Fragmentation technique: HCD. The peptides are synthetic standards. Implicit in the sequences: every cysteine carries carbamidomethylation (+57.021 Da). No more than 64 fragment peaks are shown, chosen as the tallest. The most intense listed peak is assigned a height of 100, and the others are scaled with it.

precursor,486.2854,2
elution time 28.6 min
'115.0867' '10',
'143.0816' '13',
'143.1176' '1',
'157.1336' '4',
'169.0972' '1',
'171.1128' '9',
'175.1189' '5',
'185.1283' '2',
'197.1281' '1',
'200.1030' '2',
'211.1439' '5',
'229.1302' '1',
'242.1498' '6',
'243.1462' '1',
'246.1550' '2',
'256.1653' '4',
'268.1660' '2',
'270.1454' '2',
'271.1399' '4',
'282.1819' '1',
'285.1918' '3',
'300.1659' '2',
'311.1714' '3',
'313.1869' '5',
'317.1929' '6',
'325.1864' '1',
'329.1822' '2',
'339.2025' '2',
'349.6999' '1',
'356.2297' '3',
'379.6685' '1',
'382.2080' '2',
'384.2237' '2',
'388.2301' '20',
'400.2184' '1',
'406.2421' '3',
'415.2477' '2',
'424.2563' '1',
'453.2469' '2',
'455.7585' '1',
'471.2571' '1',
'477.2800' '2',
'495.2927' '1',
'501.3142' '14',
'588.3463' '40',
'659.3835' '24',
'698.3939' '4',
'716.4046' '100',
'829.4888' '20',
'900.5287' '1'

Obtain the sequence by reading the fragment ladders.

From precursor m/z 486.2854 and charge 2+, the neutral mass comes to 970.556 Da.

y series read C-terminus first; origin at water plus a proton (19.018):
y1 175.1189: +156.1011 = R
y2 246.1550: +71.0361 = A
y3 317.1929: +71.0379 = A
y4 388.2301: +71.0372 = A
y5 501.3142: +113.0841 = L/I
y6 588.3463: +87.0321 = S
y7 659.3835: +71.0372 = A
y8 716.4046: +57.0211 = G
y9 829.4888: +113.0842 = L/I
y10 900.5287: +71.0399 = A
From the end of the y ladder to the whole peptide (MH+): 71.03 = A

b ladder, read from the N-terminal end, beginning with a proton (1.007):
b2 143.0816: +142.0743 = perhaps A + A
b3 256.1653: +113.0837 = L/I
b4 313.1869: +57.0216 = G
b5 384.2237: +71.0368 = A
b6 471.2571: +87.0334 = S

The peptide assignment is AALGASLAAAR, for which the calculated mass is 970.556 Da. These steps cannot tell L from I.

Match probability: 0.99
Labelled peaks:
m/z 716.40: y(8)
m/z 588.35: y(6)
m/z 659.38: y(7)
m/z 388.23: y(4)
m/z 829.49: y(9)
m/z 501.31: y(5)
m/z 143.08: b(2)
m/z 115.09: a(2)
m/z 171.11: int. LG
m/z 317.19: y(3)
m/z 242.15: int. ALG
m/z 313.19: b(4)
m/z 175.12: y(1)
m/z 256.17: b(3)
m/z 157.13: int. AL-CO
m/z 698.39: y(8)-H2O
m/z 406.24: y(9)-H2O²⁺
m/z 356.23: a(5)
m/z 285.19: a(4)
m/z 185.13: int. AL
m/z 246.16: y(2)
m/z 329.18: int. LGAS
m/z 415.25: y(9)²⁺
m/z 477.28: p-H2O²⁺
m/z 384.22: b(5)
m/z 453.25: b(6)-H2O
m/z 300.17: y(3)-NH3
m/z 143.12: int. LG-CO
m/z 471.26: b(6)
m/z 229.13: y(2)-NH3
m/z 349.70: y(8)-H2O²⁺
m/z 900.53: y(10)